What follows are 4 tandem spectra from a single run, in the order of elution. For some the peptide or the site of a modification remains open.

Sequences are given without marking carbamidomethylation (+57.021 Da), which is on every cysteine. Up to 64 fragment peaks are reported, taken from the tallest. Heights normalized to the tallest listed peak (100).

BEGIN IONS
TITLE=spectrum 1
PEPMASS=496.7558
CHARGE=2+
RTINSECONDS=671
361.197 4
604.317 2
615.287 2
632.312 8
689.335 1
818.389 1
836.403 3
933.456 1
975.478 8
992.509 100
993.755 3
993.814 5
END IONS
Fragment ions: 361.20 y(2) +WR; 689.34 y(5) +QAE; 836.40 y(6) +F; 632.31 b(5); 818.39 b(6) +W; 615.29 b(5)-NH3; 604.32 a(5); 992.51 parent
Candidate peptides:
* RFQAEWR, 0.90
Chemical formula: C45H65N15O11
Precursor mass error: -1.8 ppm
Intensity explained: 88%
Taxon: Akkermansia muciniphila
Neutral mass: 991.497 Da

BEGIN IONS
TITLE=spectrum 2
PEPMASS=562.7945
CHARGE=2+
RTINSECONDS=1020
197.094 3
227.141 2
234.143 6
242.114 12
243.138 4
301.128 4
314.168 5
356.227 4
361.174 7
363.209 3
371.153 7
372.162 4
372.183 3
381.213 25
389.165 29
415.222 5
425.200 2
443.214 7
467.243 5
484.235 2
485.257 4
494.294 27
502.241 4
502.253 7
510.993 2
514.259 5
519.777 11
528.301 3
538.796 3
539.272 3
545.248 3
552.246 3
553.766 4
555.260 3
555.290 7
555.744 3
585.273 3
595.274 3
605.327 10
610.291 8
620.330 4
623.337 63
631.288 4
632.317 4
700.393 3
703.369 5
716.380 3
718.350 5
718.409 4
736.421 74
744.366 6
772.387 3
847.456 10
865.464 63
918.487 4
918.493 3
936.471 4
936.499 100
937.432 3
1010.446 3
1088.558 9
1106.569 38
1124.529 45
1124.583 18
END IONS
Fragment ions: 234.14 y(2) +SK; 381.21 y(3) +F; 494.29 y(4) +I; 623.34 y(5) +E; 736.42 y(6) +I; 865.46 y(7) +E; 936.50 y(8) +A; 389.17 b(4); 502.25 b(5) +I; 631.29 b(6) +E; 744.37 b(7) +I; 605.33 y(5)-H2O; 718.41 y(6)-H2O; 847.46 y(7)-H2O; 918.49 y(8)-H2O; 242.11 b(3)-H2O; 371.15 b(4)-H2O; 484.24 b(5)-H2O; 716.38 a(7); 1124.58 parent; 314.17 internal AEI; 443.21 internal AEIE; 485.26 internal EIEI
Candidate peptides:
* STAEIEIFSK, 0.99
Chemical formula: C50H81N11O18
Precursor mass error: -1.5 ppm
Intensity explained: 67%
Taxon: Akkermansia muciniphila
Neutral mass: 1123.574 Da

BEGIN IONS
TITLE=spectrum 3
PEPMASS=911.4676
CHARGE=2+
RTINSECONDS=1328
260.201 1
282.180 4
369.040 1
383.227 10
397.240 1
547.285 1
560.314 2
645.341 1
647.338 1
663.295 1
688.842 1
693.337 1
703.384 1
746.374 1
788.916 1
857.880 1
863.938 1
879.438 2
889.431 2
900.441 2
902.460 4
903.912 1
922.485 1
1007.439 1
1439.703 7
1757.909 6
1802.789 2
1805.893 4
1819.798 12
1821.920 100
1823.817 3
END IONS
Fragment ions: 922.49 y(8); 1439.70 y(12); 282.18 b(3) +PIA; 383.23 b(4) +T; 900.44 b(8); 902.46 parent-H2O++; 1821.92 parent
Candidate peptides:
* PIATPEQYITM(+15.99)LETAK, 0.60
Neutral mass: 1820.921 Da

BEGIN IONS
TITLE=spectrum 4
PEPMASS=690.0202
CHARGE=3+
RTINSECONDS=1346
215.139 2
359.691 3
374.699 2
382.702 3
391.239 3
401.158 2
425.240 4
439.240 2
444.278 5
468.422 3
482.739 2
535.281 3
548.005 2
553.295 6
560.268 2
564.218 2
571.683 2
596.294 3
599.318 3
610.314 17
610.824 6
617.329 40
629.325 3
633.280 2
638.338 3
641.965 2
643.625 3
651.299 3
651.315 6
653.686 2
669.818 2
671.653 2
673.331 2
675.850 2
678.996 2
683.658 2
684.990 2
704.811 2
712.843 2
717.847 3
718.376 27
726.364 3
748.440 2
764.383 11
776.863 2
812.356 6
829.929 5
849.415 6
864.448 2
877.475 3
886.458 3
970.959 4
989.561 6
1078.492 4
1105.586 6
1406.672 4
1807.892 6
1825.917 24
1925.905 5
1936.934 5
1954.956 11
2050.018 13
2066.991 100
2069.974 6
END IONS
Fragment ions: 391.24 y(3) +MLK; 617.33 y(5) +PE; 718.38 y(6) +T; 359.69 y(6)++; 849.42 y(7) +M; 1078.49 y(9) +DN; 596.29 y(10)++ +L; 1825.92 y(16); 1954.96 y(17) +E; 651.32 b(6); 764.38 b(7) +I; 382.70 b(7)++; 877.48 b(8) +L; 439.24 b(8)++; 1105.59 b(10) +LD; 553.30 b(10)++; 610.31 b(11)++ +N; 675.85 b(12)++ +M; 726.36 b(13)++ +T; 599.32 y(5)-H2O; 1807.89 y(16)-H2O; 1936.93 y(17)-H2O; 717.85 b(13)-NH3++; 215.14 a(2)
Candidate peptides:
* LEGVDHILLDNMTPEMLK, 0.99
Chemical formula: C90H150N22O29S2
Precursor mass error: +0.3 ppm
Intensity explained: 47%
Taxon: Akkermansia muciniphila
Neutral mass: 2067.039 Da

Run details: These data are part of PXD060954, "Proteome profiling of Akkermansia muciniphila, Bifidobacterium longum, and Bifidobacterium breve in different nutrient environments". Sample species: Akkermansia muciniphila ATCC BAA-835. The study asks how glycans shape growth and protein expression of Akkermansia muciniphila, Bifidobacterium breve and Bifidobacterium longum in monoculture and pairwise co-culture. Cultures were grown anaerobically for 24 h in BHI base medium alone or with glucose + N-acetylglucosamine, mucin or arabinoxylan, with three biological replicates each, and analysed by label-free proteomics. Digestion: trypsin. Mass spectrometer: timsTOF Pro.